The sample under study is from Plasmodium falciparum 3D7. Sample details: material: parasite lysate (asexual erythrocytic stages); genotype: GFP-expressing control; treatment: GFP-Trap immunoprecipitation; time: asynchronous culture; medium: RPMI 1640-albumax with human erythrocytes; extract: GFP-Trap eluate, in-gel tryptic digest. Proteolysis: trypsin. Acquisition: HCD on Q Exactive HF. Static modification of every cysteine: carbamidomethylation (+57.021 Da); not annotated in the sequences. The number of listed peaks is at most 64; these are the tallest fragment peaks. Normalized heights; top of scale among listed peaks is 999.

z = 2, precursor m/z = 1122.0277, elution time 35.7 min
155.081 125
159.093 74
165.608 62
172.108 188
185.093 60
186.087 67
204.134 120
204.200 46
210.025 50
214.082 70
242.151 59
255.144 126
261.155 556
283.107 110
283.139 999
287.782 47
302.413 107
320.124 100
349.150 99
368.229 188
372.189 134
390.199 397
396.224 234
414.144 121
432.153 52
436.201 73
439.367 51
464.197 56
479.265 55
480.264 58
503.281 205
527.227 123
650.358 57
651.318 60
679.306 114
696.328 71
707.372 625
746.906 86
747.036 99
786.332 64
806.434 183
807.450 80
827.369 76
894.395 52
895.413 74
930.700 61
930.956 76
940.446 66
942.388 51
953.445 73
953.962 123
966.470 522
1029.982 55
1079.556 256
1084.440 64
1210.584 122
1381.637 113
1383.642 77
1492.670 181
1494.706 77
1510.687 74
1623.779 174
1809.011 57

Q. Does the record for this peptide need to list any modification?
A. Yes; formylation on T8.

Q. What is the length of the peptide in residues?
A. 21 residues.

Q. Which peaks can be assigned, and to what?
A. y2 (204.134); y3 (261.155); y4 (390.199); y5 (503.281); y6 (650.358); y7 (707.372); y8 (806.434); y9 (966.470); y10 (1079.556); y11 (1210.584); y13 (1381.637); y14 (1510.687); y15 (1623.779); y18 2+ (953.445); y4-H2O (372.189); y14-H2O (1492.670); b3-H2O (320.124); int(PG) (155.081); int(GQ) (186.087); int(QI) (242.151); int(PGQ) (283.139); int(PGQI) (396.224); int(T(fo)GNM) (432.153); int(CVGF) (464.197)

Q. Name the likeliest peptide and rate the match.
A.
* SSYPGQIT(fo)GNMICVGFLEGGK - 90%

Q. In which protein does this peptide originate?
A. Trypsin (P00761, Sus scrofa), residues 158 to 178.

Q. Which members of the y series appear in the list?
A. y2, y3, y4, y5, y6, y7, y8, y9, y10, y11, y13, y14, y15 and y18.